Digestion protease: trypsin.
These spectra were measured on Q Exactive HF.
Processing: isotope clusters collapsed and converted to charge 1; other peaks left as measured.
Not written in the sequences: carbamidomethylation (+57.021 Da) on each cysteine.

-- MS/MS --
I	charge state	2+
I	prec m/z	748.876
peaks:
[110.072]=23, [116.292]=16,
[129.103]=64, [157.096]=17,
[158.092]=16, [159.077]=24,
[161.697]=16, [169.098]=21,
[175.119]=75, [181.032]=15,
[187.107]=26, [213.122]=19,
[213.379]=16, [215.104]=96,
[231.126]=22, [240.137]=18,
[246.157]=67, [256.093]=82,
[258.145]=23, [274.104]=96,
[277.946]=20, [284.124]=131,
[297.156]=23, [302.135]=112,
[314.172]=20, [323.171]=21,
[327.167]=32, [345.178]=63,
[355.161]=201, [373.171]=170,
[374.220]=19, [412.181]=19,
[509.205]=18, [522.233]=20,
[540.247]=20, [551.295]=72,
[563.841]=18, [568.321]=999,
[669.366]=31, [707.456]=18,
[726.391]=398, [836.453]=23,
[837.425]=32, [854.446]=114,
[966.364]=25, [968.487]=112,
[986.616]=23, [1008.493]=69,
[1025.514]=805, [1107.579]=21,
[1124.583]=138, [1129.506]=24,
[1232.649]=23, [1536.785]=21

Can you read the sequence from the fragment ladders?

The precursor's neutral mass is 1495.737 Da, given m/z 748.876 and charge 2+.

y series, read from the C-terminus, beginning at water plus a proton (19.018):
y1 175.119: +156.101 = R
y2 246.157: +71.038 = A
y3 374.220: +128.063 = Q
y5 568.321: +194.101 = tentatively P + P
y6 669.366: +101.045 = T
y7 726.391: +57.025 = G
y8 854.446: +128.055 = Q
y9 968.487: +114.041 = N
y10 1025.514: +57.027 = G
y11 1124.583: +99.069 = V
From: last y ion; to: whole peptide (MH+); difference: 372.16 = tentatively W + W

b series, N-terminal end first, starting from the mass of a proton (1.007):
b2 215.104: +214.097 = a mass that would fit D + V
b3 302.135: +87.031 = S
b4 373.171: +71.036 = A

Reading, N- to C-terminus: (214.097 Da)SAVGNQGT(194.101 Da)QAR (unresolved stretches are given as masses).

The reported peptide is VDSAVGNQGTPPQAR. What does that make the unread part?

- VD: calculated 214.095, observed 214.097
- PP: calculated 194.106, observed 194.101
Total: 1495.738 Da calculated, 1495.737 Da from the precursor.

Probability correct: 99%
Assigned peaks: int(VG-CO) 129.10; int(VG) 157.10; y1-NH3 158.09; int(SA) 159.08; y1 175.12; a2 187.11; b2 215.10; int(SAV-H2O) 240.14; y2 246.16; int(DSA-H2O) 256.09; int(SAV) 258.15; int(DSA) 274.10; b3-H2O 284.12; int(PQA) 297.16; b3 302.14; int(PPQ) 323.17; a4 345.18; b4-H2O 355.16; b4 373.17; y3 374.22; y5-NH3 551.30; y5 568.32; y6 669.37; y7 726.39; y8-H2O 836.45; y8-NH3 837.43; y8 854.45; y9 968.49; b11-H2O 1008.49; y10 1025.51; y11 1124.58